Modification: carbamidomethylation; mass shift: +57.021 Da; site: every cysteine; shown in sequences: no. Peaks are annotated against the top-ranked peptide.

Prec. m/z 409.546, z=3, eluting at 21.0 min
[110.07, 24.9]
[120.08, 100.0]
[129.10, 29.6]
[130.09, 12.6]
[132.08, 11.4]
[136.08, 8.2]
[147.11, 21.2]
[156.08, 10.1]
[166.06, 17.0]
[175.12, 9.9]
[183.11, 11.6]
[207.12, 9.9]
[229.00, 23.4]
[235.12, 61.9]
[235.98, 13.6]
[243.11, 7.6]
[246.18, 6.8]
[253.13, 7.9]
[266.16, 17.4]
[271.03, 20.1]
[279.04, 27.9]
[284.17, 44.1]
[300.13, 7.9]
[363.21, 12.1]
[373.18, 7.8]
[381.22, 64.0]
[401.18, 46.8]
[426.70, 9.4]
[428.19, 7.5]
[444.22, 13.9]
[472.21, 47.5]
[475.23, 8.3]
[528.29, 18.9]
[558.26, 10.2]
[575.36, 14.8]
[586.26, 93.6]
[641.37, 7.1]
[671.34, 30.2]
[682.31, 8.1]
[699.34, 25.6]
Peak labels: 110.07 [imm. H], 120.08 [imm. F], 129.10 [y1-H2O], 130.09 [y1-NH3], 147.11 [y1], 207.12 [int PH-CO], 235.12 [int PH], 266.16 [y2-H2O], 284.17 [y2], 300.13 [b2], 363.21 [y3-H2O], 373.18 [a3], 381.22 [y3], 401.18 [b3], 444.22 [a4], 472.21 [b4], 528.29 [y4], 558.26 [a5], 586.26 [b5], 641.37 [y5], 671.34 [a6], 682.31 [b6-NH3], 699.34 [b6]
Sequences that fit:
* [Formyl]-RDTANLFPHK (85%)
* none of these (15%)
Molecular formula: C54H83N17O16
Monoisotopic mass: 1225.6204 Da
Protein: Ceruloplasmin (Cp, Q61147)
Measured neutral mass: 1225.616 Da
Stretches of unproven order: R1-D2

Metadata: Taxon: Mus musculus. Sample conditions: material: blood plasma. The digest was prepared with trypsin. For these spectra the fragmentation method was HCD.